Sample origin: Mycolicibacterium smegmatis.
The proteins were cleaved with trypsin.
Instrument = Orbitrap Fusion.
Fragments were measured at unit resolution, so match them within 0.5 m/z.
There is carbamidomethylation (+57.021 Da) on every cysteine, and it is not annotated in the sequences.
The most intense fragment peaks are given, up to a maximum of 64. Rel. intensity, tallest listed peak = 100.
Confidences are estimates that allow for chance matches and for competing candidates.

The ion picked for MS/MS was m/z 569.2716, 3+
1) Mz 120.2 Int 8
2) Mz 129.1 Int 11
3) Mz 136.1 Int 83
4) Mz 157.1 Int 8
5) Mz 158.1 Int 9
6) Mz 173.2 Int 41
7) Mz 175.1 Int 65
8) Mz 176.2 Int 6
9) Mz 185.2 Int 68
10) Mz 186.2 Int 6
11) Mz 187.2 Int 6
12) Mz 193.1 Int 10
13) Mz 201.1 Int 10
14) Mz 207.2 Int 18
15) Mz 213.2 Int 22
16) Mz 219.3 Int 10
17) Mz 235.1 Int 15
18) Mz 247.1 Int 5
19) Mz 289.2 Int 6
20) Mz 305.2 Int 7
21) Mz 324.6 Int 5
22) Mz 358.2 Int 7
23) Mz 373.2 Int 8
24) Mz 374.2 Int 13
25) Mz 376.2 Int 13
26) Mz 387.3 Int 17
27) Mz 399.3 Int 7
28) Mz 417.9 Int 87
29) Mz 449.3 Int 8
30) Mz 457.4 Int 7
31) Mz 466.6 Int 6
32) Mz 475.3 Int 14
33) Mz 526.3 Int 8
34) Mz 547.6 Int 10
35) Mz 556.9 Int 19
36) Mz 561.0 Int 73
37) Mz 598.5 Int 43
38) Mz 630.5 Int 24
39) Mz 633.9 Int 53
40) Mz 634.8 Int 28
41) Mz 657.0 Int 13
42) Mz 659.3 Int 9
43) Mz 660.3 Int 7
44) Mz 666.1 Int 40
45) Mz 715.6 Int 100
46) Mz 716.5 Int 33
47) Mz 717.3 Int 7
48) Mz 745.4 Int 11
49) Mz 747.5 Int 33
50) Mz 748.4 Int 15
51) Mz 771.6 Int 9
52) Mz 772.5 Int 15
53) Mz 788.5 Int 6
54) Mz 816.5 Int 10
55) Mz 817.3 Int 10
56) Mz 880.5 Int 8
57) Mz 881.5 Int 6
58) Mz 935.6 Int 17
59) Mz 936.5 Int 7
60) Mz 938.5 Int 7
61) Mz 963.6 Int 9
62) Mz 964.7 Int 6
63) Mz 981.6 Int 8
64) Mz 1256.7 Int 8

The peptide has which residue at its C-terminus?
R (arginine).

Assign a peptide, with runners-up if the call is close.
  VLYAM[Oxidation]YDSGFRPDR: secure

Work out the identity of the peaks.
417.9  y7^2
136.1  immonium Y
185.2  a2
175.1  y1
666.1  y11^2
747.5  y6 or y12^2
630.5  y10^2
213.2  b2
556.9  y9^2
387.3  y3
475.3  y8^2
374.2  y6^2
657.0  y11-18^2
376.2  b3
816.5  y7-18
158.1  y1-17
157.1  y1-18
120.2  immonium F
526.3  y4-17
358.2  b3-18

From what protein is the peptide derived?
DNA gyrase subunit A (gyrA, P48354), residues 56 to 69.

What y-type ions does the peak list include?
y1, y3, y6, y7, y8, y9, y10 and y11.